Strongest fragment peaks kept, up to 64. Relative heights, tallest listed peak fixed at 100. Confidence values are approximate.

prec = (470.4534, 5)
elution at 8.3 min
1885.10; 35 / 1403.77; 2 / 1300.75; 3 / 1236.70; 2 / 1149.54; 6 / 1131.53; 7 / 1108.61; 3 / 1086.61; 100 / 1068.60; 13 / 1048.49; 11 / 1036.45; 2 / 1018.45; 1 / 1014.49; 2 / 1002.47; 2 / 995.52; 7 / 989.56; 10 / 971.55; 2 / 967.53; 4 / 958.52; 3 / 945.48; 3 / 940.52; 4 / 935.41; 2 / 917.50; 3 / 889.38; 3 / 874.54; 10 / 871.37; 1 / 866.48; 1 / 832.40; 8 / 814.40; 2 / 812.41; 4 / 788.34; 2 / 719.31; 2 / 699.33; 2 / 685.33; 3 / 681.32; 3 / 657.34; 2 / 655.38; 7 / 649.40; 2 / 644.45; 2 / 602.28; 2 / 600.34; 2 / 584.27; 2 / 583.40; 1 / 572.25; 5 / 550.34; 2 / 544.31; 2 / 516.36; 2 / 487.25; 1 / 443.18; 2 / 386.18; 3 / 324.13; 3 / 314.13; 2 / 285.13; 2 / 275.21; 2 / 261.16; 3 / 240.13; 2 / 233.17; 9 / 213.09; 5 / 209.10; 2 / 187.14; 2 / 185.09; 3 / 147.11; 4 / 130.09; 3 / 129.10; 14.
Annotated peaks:
| m/z | ion |
|---|---|
| 129.10 | y1-18 |
| 130.09 | y1-17 |
| 147.11 | y1 |
| 185.09 | PD-28 internal |
| 209.10 | HA internal |
| 213.09 | PD internal |
| 233.17 | a2 |
| 261.16 | b2 |
| 275.21 | y2 |
| 285.13 | FH internal |
| 314.13 | PDT internal |
| 324.13 | HAD internal |
| 386.18 | TFH internal |
| 443.18 | PDTE internal |
| 487.25 | TEKQ internal |
| 644.45 | y5 |
| 699.33 | PDTEKQ internal |
| 814.40 | b7-18 |
| 832.40 | b7 |
| 874.54 | y7 |
| 945.48 | b8 |
| 971.55 | y8-18 |
| 989.56 | y8 |
| 1048.49 | b9 |
| 1068.60 | y9-18 |
| 1086.61 | y9 |
| 1131.53 | b10-18 |
| 1149.54 | b10 |
| 1300.75 | y11 |
| 1403.77 | y12 |
Matches:
- LFTFHADICTLPDTEKQIKK: confident, 99%
Formula: C107H170N26O31S | Theoretical neutral mass: 2347.2246 Da | Error: +2.6 ppm | Intensity explained: 67% | Backbone bonds with an ion: 11 of 19 | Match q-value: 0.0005 | From protein: Albumin (ALB, P02769) | Protein positions: 529-548 | Neutral mass: 2347.231 Da

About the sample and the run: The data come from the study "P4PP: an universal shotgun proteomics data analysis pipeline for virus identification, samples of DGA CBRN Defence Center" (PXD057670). Sample details: strain: Vero; material: cell culture supernatant; extract: SP3 bead-based trypsin digest. The peptides result from digestion with trypsin. The instrument was Q Exactive.